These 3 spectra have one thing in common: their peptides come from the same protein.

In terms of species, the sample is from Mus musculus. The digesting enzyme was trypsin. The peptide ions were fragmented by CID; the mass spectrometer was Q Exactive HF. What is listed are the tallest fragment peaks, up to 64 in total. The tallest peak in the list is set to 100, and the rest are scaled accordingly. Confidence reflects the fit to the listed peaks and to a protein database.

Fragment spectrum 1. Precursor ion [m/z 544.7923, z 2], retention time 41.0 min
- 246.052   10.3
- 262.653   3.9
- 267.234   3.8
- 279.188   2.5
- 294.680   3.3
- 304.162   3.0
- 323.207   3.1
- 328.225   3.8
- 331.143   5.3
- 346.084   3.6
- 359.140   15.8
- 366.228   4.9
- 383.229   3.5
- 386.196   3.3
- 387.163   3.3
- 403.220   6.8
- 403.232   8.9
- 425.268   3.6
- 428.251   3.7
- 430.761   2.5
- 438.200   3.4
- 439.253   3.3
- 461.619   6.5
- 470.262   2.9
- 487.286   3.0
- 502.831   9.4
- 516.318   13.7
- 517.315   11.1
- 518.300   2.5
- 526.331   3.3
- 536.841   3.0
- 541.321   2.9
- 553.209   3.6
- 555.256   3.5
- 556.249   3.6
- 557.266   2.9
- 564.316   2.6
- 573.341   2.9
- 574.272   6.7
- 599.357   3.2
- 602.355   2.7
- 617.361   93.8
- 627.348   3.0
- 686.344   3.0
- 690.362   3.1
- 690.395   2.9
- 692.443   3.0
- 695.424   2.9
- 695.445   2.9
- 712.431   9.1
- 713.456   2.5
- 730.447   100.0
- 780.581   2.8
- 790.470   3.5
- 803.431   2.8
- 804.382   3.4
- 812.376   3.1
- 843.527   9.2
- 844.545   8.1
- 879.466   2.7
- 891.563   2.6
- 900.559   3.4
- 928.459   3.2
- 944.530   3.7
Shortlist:
1) (+27.99)-GC(+57.02)ILTLVER (confidence 90%)
Labelled peaks: 246.05 b_2, 304.16 y_2, 328.23 int. ILT, 331.14 a_3, 359.14 b_3, 386.20 y_3-NH3, 403.23 y_3, 516.32 y_4, 555.26 b_5-H2O, 599.36 y_5-H2O, 617.36 y_5, 686.34 b_6, 712.43 y_6-H2O, 730.45 y_6, 843.53 y_7

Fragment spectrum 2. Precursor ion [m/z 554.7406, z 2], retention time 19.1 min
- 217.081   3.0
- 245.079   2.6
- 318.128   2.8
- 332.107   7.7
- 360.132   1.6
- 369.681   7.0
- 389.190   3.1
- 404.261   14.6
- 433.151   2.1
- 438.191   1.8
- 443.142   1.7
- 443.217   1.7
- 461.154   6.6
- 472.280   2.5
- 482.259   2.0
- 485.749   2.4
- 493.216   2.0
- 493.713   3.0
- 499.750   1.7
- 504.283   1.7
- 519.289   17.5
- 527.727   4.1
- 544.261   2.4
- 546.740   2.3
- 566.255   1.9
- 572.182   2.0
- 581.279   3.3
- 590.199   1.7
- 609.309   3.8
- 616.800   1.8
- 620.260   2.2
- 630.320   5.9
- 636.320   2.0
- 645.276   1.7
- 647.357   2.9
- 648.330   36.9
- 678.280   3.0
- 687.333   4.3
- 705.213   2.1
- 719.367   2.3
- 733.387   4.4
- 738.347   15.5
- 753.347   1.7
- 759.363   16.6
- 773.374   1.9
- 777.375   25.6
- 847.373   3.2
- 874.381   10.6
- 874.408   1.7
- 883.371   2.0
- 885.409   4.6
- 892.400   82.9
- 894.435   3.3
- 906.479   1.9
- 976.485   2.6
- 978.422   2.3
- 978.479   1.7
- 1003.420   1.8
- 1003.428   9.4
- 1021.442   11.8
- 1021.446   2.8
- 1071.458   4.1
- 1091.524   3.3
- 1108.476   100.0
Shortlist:
1) SEDEEDTKR (confidence 99%)
Labelled peaks: 217.08 b_2, 332.11 b_3, 389.19 y_6++, 404.26 y_3, 438.19 y_7-NH3++, 443.14 b_4-H2O, 461.15 b_4, 519.29 y_4, 572.18 b_5-H2O, 590.20 b_5, 630.32 y_5-H2O, 648.33 y_5, 705.21 b_6, 759.36 y_6-H2O, 777.38 y_6, 874.38 y_7-H2O, 892.40 y_7, 1003.43 y_8-H2O, 1021.44 y_8, 1108.48 prec

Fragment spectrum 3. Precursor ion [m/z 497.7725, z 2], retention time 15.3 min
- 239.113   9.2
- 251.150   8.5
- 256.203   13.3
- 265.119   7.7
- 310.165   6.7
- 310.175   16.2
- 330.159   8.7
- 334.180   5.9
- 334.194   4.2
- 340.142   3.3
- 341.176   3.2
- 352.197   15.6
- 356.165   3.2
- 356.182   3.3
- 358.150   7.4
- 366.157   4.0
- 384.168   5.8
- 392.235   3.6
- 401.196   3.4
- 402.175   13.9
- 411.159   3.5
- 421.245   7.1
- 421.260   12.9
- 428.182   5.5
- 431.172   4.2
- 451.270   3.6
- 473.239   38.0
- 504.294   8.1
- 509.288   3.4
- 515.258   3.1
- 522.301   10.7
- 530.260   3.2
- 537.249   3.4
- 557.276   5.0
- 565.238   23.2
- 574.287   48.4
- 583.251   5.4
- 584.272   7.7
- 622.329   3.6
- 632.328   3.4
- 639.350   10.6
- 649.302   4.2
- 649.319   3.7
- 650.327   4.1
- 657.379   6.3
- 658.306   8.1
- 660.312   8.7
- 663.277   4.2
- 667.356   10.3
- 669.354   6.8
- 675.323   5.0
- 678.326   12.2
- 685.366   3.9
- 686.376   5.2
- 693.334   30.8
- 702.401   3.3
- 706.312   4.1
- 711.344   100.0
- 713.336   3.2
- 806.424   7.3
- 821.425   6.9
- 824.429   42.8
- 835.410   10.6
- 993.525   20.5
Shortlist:
1) (+57.02)-ILHTYYK (confidence 90%)
Labelled peaks: 239.11 int. HT, 251.15 int. LH, 256.20 a_2, 265.12 int. TY, 310.18 y_2, 334.18 b_5-H2O++, 352.20 int. LHT, 384.17 int. HTY-H2O, 402.18 int. HTY, 421.26 b_3, 428.18 int. TYY, 473.24 y_3, 504.29 b_4-H2O, 515.26 int. LHTY, 522.30 b_4, 565.24 int. HTYY, 574.29 y_4, 667.36 b_5-H2O, 685.37 b_5, 693.33 y_5-H2O, 711.34 y_5, 806.42 y_6-H2O, 824.43 y_6

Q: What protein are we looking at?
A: Eukaryotic translation initiation factor 3 subunit C (Eif3c, Q8R1B4).

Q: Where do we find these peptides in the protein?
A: SEDEEDTKR (39-47), GCILTLVER (440-448), ILHTYYK (505-511).

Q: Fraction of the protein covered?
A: In residues: 25 of 911, or 3%.